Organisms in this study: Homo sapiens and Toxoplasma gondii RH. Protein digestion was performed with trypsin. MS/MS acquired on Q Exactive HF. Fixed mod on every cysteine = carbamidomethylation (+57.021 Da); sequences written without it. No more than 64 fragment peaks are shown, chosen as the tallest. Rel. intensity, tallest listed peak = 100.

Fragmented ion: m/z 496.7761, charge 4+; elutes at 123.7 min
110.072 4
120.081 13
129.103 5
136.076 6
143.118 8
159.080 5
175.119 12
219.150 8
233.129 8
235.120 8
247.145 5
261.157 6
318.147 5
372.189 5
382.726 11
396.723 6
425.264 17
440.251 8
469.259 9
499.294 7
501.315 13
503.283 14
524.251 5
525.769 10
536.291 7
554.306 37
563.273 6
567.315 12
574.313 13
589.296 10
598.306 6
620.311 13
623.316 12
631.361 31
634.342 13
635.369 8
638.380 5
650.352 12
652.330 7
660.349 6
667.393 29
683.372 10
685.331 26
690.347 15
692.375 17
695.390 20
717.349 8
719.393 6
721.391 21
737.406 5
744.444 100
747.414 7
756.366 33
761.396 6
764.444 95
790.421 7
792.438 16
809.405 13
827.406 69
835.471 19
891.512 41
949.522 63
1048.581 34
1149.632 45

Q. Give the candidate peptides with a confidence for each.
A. AVPYGLPHTVNAPLEHLR [0.99]

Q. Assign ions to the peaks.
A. 110.072 immonium H, 136.076 immonium Y, 143.118 a2, 175.119 y1, 318.147 PYG internal, 382.726 y6(2+), 425.264 y3, 536.291 y4-H2O, 554.306 y4, 667.393 y5, 683.372 y12-H2O(2+), 692.375 y12(2+), 747.414 y6-NH3, 764.444 y6, 835.471 y7, 949.522 y8, 1048.581 y9, 1149.632 y10